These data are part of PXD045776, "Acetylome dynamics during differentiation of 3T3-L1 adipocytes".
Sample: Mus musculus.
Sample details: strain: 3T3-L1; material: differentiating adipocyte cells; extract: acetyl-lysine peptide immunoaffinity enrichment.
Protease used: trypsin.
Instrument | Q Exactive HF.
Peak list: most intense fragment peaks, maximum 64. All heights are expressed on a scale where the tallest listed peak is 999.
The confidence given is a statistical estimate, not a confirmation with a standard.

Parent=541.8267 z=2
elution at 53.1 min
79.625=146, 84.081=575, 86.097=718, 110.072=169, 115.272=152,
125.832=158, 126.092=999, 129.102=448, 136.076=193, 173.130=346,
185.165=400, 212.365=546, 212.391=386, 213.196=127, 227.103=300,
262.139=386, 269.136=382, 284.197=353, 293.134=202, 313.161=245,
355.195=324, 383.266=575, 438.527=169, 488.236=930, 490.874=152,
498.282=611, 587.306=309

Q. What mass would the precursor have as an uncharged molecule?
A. Take the m/z, subtract 1.00728, multiply what remains by 2, and you get 1081.639 Da.

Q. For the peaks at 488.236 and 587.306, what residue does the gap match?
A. It works out to 99.070, which fits valine (V) (residue mass 99.068).

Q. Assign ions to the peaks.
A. 262.139: y2, 488.236: y4, 587.306: y5, 383.266: b3, 185.165: a2, 355.195: internal-PEK, 84.081: imm K-NH3, 86.097: imm L/I, 126.092: imm K(ac)-NH3

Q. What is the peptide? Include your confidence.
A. VLK[+42.0106]LVPEKD (90%); alternatively [+42.0106]-VLKLVPEKD (5%)

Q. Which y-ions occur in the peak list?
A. y2, y4 and y5.

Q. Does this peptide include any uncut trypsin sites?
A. Count: 1. Location: after K8.